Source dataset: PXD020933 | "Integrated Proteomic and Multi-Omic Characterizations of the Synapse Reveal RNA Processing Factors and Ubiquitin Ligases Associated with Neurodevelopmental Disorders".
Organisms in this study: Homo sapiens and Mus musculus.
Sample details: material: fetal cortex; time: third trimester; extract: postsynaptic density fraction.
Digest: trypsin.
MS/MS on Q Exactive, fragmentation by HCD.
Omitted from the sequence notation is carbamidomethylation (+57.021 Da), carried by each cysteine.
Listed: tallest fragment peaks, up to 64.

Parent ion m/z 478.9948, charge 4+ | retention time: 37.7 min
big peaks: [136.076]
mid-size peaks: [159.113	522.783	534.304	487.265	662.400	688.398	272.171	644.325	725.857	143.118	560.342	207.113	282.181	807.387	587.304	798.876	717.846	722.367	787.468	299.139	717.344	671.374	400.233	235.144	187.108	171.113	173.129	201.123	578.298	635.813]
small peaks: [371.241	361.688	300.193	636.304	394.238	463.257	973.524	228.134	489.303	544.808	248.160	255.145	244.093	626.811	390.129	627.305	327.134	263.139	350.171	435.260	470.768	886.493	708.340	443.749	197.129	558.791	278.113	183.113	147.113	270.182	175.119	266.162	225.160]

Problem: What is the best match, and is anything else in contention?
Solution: ISVYYNEASSHKYVPR
Confidence in the match: 99%

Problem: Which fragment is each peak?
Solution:
136.076	imm Y
159.113	int SV-CO
522.783	y(9)++
534.304	y(4)
487.265	y(8)++
662.400	y(5)
272.171	y(2)
644.325	y(11)++
725.857	y(12)++
282.181	b(3)-H2O
807.387	y(13)++
587.304	y(10)++
798.876	y(13)-NH3++
717.846	y(12)-NH3++ isotope
299.139	int YY-CO
717.344	y(12)-NH3++
400.233	y(6)++
235.144	int VY-CO
187.108	int SV
173.129	a(2)
201.123	b(2)
578.298	y(10)-H2O++
635.813	y(11)-NH3++
371.241	y(3)
300.193	b(3)
463.257	b(4)
973.524	y(8)
255.145	y(2)-NH3
244.093	int NE
327.134	int YY
263.139	int VY
350.171	int SVY
435.260	a(4)
886.493	y(7)
443.749	y(7)++
197.129	int VP
278.113	int YN
183.113	b(2)-H2O
175.119	y(1)
266.162	int HK

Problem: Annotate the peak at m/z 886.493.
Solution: The ion observed at m/z 886.493 is y(7). It represents the last 7 residues (SHKYVPR), charge 1+.

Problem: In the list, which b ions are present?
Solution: b2, b3 and b4.